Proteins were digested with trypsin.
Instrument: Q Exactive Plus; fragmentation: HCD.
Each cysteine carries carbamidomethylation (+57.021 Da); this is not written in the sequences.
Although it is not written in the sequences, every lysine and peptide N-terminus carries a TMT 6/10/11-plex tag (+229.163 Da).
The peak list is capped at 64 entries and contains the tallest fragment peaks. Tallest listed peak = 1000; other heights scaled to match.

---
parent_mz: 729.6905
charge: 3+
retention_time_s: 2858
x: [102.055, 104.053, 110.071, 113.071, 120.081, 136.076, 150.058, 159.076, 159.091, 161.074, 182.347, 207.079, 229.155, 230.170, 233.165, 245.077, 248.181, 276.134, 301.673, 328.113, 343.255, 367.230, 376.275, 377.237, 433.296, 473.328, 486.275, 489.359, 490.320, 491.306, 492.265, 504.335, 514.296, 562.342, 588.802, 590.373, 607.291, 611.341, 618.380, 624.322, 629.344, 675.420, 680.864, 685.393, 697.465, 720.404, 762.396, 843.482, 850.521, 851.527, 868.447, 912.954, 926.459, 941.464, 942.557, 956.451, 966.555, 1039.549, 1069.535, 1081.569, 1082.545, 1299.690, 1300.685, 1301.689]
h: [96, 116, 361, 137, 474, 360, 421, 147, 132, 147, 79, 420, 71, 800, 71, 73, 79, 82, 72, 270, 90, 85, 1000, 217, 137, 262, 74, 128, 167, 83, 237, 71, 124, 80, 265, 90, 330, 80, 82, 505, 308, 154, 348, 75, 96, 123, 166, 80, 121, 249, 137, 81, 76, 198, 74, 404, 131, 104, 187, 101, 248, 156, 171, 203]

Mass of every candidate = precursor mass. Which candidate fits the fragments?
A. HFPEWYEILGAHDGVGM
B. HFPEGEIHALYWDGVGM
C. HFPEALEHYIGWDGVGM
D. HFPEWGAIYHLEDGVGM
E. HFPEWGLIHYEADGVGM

Choice B, HFPEGEIHALYWDGVGM. The counts of b and y ions that match are 8 for A, 13 for B, 8 for C, 8 for D and 8 for E.

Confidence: near certain
Ion assignments: y1 150.06; y2 207.08; b1 367.23; b2 514.30; b3 611.34; b6 926.46; b7 1039.55; b8++ 588.80; b9++ 624.32; b10++ 680.86; b11++ 762.40; b13++ 912.95; b14++ 941.46; immonium E 102.06; immonium M 104.05; immonium H 110.07; immonium F 120.08; immonium Y 136.08; immonium W 159.09; cleaved tag 230.17